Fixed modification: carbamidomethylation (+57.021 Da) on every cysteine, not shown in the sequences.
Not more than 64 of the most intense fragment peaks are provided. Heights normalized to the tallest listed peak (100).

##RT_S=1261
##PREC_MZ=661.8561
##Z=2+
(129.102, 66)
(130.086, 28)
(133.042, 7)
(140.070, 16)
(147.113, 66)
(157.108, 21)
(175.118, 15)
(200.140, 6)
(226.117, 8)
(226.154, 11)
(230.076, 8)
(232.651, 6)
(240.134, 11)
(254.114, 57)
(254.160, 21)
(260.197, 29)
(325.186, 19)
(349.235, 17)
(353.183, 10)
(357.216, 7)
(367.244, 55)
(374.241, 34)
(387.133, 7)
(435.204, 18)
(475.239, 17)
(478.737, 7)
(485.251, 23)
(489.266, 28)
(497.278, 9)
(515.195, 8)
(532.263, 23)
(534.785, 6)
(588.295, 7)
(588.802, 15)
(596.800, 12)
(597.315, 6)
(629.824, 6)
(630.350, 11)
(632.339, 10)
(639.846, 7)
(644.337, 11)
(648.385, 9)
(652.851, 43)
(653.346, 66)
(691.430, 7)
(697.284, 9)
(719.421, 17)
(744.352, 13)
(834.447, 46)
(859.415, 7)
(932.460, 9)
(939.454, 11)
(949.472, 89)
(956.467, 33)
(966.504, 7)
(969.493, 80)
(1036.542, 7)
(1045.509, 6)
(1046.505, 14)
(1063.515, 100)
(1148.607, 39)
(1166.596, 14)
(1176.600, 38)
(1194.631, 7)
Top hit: RPLPPSADDNLK
Confidence: 99%
Elemental formula: C57H95N17O19; Monoisotopic mass: 1321.6990 Da; Precursor error: -1.0 ppm; Explained intensity: 67%; Backbone bonds with an ion: 10 of 11; Residues whose order the peaks leave open: P5-S6
Identified fragments: {"129.102": "y1-H2O", "130.086": "y1-NH3", "147.113": "y1", "230.076": "int(DN)", "254.160": "b2", "260.197": "y2", "349.235": "b3-H2O", "353.183": "int(PPSA)", "357.216": "y3-NH3", "367.244": "b3", "374.241": "y3", "475.239": "b9++", "478.737": "y9++", "489.266": "y4", "532.263": "b10++", "588.802": "b11++", "648.385": "b6", "652.851": "p-H2O++", "653.346": "p-NH3++", "719.421": "b7", "744.352": "y7-H2O", "834.447": "b8", "859.415": "y8", "949.472": "b9", "956.467": "y9", "1045.509": "b10-H2O", "1063.515": "b10", "1148.607": "a11", "1166.596": "y11", "1176.600": "b11"}

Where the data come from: Sample details: run type: standard. Which fragmentation method? HCD. The sample consists of synthetic peptides.